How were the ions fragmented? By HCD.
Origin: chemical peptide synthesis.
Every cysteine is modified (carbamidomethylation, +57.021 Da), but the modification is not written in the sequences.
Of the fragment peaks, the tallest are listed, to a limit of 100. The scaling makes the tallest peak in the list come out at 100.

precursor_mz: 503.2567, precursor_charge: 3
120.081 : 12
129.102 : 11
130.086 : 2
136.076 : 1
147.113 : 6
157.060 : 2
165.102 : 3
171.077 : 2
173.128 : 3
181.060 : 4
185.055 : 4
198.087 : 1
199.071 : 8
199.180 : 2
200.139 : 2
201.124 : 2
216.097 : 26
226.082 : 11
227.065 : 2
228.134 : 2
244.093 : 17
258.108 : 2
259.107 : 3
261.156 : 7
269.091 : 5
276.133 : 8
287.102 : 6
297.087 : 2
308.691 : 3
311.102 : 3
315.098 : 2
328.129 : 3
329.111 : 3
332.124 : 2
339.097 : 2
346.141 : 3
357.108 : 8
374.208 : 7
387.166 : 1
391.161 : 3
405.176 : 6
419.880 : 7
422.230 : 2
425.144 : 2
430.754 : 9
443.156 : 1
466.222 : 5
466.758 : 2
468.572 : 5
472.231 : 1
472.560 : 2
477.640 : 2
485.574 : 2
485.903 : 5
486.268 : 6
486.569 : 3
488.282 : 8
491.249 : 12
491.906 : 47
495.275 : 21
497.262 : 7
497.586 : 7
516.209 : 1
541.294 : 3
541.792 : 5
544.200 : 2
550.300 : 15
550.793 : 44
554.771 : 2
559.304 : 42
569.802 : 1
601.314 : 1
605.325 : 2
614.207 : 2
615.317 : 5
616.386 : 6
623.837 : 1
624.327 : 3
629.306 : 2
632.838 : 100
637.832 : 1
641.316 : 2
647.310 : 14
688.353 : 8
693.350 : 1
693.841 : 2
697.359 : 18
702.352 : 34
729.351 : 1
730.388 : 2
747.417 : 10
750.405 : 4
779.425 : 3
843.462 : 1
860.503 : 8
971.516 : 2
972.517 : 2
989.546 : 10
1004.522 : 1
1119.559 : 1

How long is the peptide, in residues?
A total of 12 residues.

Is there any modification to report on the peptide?
No reportable modification.

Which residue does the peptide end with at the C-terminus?
K = lysine.

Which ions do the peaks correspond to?
Imm-F 120.081; y1-H2O 129.102; y1-NH3 130.086; y1 147.113; internal NI-CO 200.139; a2 216.097; b2-H2O 226.082; b2-NH3 227.065; internal NI 228.134; b2 244.093; internal QE 258.108; y2 261.156; internal FQ 276.133; y5++ 308.691; y6++ 374.208; internal EFQ-H2O 387.166; b3 391.161; internal EFQ 405.176; y10+++ 422.230; y7++ 430.754; y8-H2O++ 486.268; y4 488.282; y8++ 495.275; precursor-NH3+++ 497.586; y9-H2O++ 550.300; y9-NH3++ 550.793; y9++ 559.304; y10-H2O++ 623.837; y10-NH3++ 624.327; y10++ 632.838; y11-H2O++ 688.353; y11++ 697.359; y6-NH3 730.388; y6 747.417; y7 860.503; y8-NH3 972.517; y8 989.546

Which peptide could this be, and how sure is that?
NEFQEIMKNINK [99%]